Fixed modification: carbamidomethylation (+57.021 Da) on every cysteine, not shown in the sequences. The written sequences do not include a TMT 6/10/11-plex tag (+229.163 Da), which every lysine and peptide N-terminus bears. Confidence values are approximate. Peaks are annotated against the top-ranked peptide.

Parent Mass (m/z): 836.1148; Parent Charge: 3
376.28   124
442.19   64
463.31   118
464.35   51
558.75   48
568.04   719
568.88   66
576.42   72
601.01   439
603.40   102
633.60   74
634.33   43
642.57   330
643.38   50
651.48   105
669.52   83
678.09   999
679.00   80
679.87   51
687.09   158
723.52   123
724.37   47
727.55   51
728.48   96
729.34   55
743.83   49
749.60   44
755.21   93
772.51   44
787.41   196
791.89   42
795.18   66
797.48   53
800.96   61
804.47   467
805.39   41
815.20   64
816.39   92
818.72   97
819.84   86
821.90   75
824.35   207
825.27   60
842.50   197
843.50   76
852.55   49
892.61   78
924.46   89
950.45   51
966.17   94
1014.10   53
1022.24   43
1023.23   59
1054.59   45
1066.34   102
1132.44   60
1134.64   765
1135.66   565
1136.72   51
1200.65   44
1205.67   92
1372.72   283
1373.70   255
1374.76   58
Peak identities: y1 = 376.28; y2 = 463.31; y3 = 576.42; y4 = 723.52; y5 = 852.55; y8 = 1134.64; y8^2 = 568.04; y9 = 1205.67; y9^2 = 603.40; y11^2 = 727.55; b4 = 728.48; b5 = 842.50; b8 = 1200.65; b8^2 = 601.01; b9^2 = 651.48; b10 = 1372.72; b10^2 = 687.09; b14^2 = 892.61; b15^2 = 966.17; b9-18^2 = 642.57; b10-18^2 = 678.09; b17^2 or y17-18^2 = 1066.34; y4+i = 724.37; b4+i = 729.34; b5+i = 843.50; y8+i = 1135.66; b10+i = 1373.70
Likeliest peptide: QEIQNPNFTAPGQEFLSK
Probability: 99%
Precursor mass error: -1.7 ppm
Matched intensity: 67%
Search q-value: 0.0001
Organism: Homo sapiens
Precursor neutral mass: 2505.323 Da
Order not fixed by the main ion series: Q1-Q4, P6-N7, P11-Q13

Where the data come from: The specimen is from Homo sapiens. The sample: fraction: 5. The digestion used trypsin. Recorded with CID fragmentation (instrument: Orbitrap Fusion Lumos). MS2 resolution: low (0.5 m/z tolerance).